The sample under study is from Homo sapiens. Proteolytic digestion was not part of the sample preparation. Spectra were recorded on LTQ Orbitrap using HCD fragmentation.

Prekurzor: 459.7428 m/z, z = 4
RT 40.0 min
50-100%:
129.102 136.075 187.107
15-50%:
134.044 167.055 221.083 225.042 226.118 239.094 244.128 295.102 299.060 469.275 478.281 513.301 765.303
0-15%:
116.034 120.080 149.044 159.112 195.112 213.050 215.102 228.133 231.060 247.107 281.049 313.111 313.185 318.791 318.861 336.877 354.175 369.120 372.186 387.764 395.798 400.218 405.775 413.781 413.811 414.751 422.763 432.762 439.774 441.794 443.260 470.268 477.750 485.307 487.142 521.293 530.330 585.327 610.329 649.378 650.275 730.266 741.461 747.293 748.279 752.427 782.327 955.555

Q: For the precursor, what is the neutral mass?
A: The calculation (m/z − 1.00728) × 4 returns 1834.942 Da.

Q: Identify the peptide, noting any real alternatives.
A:
1) DVKGIKVQSVDKQYND, 0.99

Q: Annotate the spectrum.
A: 134.044 is y1, 782.327 is y6, 215.102 is b2, 400.218 is b4, 513.301 is b5, 955.555 is b9, 478.281 is b9 2+, 585.327 is b11 2+, 649.378 is b12 2+, 116.034 is y1-H2O, 231.060 is y2-NH3, 650.275 is y5-NH3, 765.303 is y6-NH3, 469.275 is b9-H2O 2+, 187.107 is a2, 485.307 is a5, 372.186 is internal DKQ, 443.260 is internal KVQS, 136.075 is Imm-Y